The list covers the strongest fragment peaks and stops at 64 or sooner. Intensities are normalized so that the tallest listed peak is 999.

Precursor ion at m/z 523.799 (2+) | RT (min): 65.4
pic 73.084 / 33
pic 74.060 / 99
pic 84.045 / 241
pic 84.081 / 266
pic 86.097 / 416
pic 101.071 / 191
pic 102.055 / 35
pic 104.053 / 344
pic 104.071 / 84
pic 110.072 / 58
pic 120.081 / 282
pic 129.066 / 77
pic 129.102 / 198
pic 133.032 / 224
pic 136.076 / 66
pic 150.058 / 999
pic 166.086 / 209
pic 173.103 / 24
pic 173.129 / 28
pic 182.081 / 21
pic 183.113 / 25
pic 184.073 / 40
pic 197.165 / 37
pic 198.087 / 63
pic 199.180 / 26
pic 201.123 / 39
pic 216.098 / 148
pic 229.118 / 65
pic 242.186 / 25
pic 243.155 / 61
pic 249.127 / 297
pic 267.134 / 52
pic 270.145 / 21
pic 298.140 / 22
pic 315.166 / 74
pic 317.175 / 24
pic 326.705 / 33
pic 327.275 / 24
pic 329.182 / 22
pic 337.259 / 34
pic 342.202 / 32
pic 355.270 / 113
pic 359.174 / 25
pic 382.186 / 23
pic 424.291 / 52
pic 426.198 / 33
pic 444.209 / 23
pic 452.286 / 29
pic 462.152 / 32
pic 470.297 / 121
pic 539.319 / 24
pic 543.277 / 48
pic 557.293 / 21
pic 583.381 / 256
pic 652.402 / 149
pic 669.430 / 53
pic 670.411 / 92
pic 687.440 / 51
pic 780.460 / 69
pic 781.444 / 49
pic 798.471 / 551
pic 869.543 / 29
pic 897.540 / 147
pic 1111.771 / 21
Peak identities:
m/z 150.058: y1 +M
m/z 249.127: y2 +V
m/z 242.186: b2 +KL
m/z 355.270: b3 +I
m/z 470.297: b4 +D
m/z 583.381: b5 +L
m/z 670.411: b6 +S
m/z 798.471: b7 +Q
m/z 897.540: b8 +V
m/z 359.174: y3-H2O
m/z 337.259: b3-H2O
m/z 452.286: b4-H2O
m/z 652.402: b6-H2O
m/z 326.705: b6-H2O++
m/z 780.460: b7-H2O
m/z 781.444: b7-NH3
m/z 327.275: a3
m/z 869.543: a8
m/z 173.129: int LS-CO
m/z 183.113: int LS-H2O
m/z 198.087: int SQ-H2O
m/z 201.123: int LS
m/z 216.098: int SQ
m/z 229.118: int ID
m/z 315.166: int SQV
m/z 329.182: int LSQ
m/z 342.202: int LID
m/z 444.209: int DLSQ
m/z 84.045: immonium Q-NH3
m/z 84.081: immonium K-NH3
m/z 86.097: immonium L/I
m/z 101.071: immonium Q
m/z 104.053: immonium M
Assignment: KLIDLSQVM (prob. 99%)
Monoisotopic mass: 1045.5842 Da | Backbone bonds with an ion: 7 of 8 | Protein: Metastasis-associated in colon cancer protein 1 (MACC1, Q6ZN28) | Position in protein: 336-344 | Protein's organism: Homo sapiens | Neutral mass: 1045.583 Da

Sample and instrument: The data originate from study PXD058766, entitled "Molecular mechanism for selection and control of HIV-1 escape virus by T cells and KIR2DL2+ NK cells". Organisms in this study: Homo sapiens and Human immunodeficiency virus 1. Conditions of this sample: strain: CD4.221-C*12:02; material: B lymphoblastoid cells; treatment: HIV-1 NL4-3 PolV472A infection; genotype: virus Pol V472A mutant; time: 3 days post infection; extract: HLA class I peptides (W6/32 immunoprecipitation); fraction: odd fraction pool. Which protease was used? None; the peptides were measured undigested. Measurements were performed with Q Exactive HF as the instrument.